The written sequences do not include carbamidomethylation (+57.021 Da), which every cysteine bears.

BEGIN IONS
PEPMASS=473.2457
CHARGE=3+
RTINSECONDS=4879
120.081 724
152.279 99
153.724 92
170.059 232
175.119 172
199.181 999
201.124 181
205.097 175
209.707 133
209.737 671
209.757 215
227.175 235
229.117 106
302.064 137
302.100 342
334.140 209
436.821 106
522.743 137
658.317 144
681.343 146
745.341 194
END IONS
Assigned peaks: 175.119 = y1 | 658.317 = y5 | 745.341 = y6 | 522.743 = y9^2+ | 227.175 = b2 | 681.343 = y6-CH4SO | 199.181 = a2 | 201.124 = internal-LS | 205.097 = internal-FG | 334.140 = internal-FGE | 120.081 = immonium F
Best hit: LLFGELSQM(ox)HAR
Estimated confidence: highly likely
Theoretical neutral mass: 1416.7184 Da; Error: -2.2 ppm; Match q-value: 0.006; Precursor neutral mass: 1416.715 Da; Order not shown by the fragments: G4-L6, Q8-A11

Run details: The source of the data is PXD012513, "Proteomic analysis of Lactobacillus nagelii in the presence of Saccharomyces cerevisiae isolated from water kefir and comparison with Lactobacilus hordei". Recorded for this sample: organism: Liquorilactobacillus hordei; strain: TMW 1.1822; material: whole culture cells; treatment: none (single culture); time: 10 hour; medium: water kefir medium. Proteolysis: trypsin. Tandem mass spectra were obtained on Q Exactive HF by means of HCD fragmentation.